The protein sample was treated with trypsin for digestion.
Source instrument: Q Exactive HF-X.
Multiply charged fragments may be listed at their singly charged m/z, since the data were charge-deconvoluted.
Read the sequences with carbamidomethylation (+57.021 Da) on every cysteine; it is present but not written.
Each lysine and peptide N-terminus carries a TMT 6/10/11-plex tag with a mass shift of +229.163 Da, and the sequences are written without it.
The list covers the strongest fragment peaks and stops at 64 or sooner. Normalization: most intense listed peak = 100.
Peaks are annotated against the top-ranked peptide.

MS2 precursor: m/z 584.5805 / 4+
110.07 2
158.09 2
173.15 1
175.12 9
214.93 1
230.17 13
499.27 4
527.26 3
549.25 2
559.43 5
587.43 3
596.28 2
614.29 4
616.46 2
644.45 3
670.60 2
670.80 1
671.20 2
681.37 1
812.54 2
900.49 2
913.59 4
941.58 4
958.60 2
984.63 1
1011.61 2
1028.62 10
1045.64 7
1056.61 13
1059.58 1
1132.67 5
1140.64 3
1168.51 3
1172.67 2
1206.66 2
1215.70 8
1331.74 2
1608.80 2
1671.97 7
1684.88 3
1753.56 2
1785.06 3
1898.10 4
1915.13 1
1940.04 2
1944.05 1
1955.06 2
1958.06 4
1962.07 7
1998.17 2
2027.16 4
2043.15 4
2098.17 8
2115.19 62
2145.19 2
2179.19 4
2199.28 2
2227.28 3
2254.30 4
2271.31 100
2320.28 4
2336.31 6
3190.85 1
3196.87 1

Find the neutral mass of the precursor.
M = (m/z − 1.00728) × 4 = 2334.293 Da.

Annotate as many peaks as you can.
y1 = 175.12; y6 = 958.60; y7 = 1045.64; y8 = 1132.67; b1 = 587.43; b2 = 644.45; b4 = 812.54; b5 = 941.58; b6 = 1056.61; y1-NH3 = 158.09; y7-NH3 = 1028.62; y9-CH4SO = 1215.70; y14-CH4SO = 1684.88; b12-CH4SO = 1898.10; a1 = 559.43; a2 = 616.46; a5 = 913.59; tag ion = 230.17

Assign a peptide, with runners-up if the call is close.
KGPAEDM[+15.9949]SSKLNQAR
Certainty: 0.99
Alternative assignments: nothing close

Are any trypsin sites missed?
2, namely after K1 and K10.